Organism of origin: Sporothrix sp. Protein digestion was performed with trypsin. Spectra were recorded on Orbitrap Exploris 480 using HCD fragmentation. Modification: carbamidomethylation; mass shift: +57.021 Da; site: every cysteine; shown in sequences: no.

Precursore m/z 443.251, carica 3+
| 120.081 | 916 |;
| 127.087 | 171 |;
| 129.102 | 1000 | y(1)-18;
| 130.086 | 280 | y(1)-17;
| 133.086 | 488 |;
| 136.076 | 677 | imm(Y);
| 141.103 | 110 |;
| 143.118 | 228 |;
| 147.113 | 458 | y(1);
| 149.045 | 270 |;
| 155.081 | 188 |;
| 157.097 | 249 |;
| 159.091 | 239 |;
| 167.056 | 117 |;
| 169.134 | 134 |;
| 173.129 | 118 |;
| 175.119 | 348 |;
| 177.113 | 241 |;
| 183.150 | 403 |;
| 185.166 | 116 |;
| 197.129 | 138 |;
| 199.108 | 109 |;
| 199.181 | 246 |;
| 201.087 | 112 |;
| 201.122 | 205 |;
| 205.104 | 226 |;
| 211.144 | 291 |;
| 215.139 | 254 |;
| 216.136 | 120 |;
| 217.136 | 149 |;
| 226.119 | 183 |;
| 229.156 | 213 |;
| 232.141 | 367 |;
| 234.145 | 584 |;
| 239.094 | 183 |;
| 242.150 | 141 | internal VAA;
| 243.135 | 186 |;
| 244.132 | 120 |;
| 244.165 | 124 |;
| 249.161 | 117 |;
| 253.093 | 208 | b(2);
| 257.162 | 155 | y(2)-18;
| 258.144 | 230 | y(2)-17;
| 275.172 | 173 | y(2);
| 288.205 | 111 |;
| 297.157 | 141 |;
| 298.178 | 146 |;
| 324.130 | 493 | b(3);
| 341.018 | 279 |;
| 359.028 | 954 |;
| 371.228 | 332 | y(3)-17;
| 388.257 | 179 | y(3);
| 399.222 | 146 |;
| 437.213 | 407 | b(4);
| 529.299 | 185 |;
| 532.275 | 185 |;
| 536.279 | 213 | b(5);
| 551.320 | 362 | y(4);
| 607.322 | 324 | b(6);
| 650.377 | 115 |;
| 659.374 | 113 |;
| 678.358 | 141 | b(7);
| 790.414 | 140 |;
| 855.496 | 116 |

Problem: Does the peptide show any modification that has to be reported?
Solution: Nope.

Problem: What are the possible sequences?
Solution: DHALVAAVYLQK (prob. 99%)

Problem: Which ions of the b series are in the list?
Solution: b2, b3, b4, b5, b6 and b7.

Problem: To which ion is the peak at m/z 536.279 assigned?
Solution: The peak at m/z 536.279 belongs to b(5), i.e. the first 5 residues (DHALV), charge 1+.

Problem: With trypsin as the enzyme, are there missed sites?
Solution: No missed sites.